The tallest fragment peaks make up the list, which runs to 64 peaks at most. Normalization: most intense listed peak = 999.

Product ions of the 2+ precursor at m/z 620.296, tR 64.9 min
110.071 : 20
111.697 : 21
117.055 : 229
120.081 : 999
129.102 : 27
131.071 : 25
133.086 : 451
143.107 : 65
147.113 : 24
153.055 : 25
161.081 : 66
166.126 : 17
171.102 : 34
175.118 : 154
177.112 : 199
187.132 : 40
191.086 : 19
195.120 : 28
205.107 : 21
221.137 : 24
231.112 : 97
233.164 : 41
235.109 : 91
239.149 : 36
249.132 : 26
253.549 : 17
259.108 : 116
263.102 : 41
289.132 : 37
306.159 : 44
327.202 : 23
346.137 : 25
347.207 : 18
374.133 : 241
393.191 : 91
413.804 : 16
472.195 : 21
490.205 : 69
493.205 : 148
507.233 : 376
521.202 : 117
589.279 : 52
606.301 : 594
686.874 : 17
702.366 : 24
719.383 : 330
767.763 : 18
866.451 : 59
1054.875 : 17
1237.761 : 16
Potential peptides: {"[Gln->pyro-Glu]-QFDFLVNSMR": "firm"}
Chemical formula: C56H82N14O16S
Intensity explained: 70%
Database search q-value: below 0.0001
Precursor neutral mass: 1238.577 Da
Order taken from the database: Q1-F2
Annotation: Imm-F (120.081), y5+ (606.301), y4+ (507.233), y6+ (719.383), b3+ (374.133), y1+ (175.118), a4+ (493.205), b4+ (521.202), b2+ (259.108), a2+ (231.112), internal FD-CO (235.109), y3+ (393.191), y4-NH3+ (490.205), y7+ (866.451), y5-NH3+ (589.279), y2+ (306.159), internal FD (263.102), y2-NH3+ (289.132), a3+ (346.137), internal LVN (327.202)

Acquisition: Protease: trypsin. Fragmentation was carried out by HCD, with Q Exactive as the instrument.